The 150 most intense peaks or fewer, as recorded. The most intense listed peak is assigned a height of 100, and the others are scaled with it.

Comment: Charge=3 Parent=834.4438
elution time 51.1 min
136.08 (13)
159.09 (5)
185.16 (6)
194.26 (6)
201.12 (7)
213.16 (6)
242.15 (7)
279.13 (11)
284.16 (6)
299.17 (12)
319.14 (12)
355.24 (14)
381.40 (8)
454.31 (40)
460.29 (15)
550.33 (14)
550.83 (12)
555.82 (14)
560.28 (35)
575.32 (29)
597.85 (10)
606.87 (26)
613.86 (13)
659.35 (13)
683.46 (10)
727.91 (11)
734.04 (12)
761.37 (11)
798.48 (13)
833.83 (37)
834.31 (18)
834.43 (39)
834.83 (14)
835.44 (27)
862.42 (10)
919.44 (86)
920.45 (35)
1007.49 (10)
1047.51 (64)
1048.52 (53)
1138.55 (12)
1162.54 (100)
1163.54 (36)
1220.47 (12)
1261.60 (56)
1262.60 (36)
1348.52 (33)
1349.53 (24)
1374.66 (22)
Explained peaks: 460.29 is y4, 575.32 is y5 +D, 761.37 is y7 +AD, 862.42 is y8 +T, 919.44 is y9 +G, 1047.51 is y11 +GA, 1162.54 is y12 +D, 1261.60 is y13 +V, 355.24 is b3 +RVV, 454.31 is b4 +V, 683.46 is b6 +TK, 798.48 is b7 +D, 727.91 is b13++, 185.16 is int(VI-CO), 201.12 is int(VT), 213.16 is int(VI), 920.45 is y9 13C, 1048.52 is y11 13C, 1163.54 is y12 13C, 1262.60 is y13 13C
Candidates:
* RVVVTKDETVIVDGAGTADDIATR (very strong)
Formula: C105H181N31O39 | Theoretical neutral mass: 2500.3133 Da | Share of listed intensity explained: 57% | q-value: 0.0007 | Measured neutral mass: 2500.310 Da | Order taken from the database: R1-V3, T5-K6, E8-I11, G14-A15, A18-D19, I21-R24

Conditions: Proteolysis was carried out with trypsin. Run on Q Exactive, fragmented with HCD.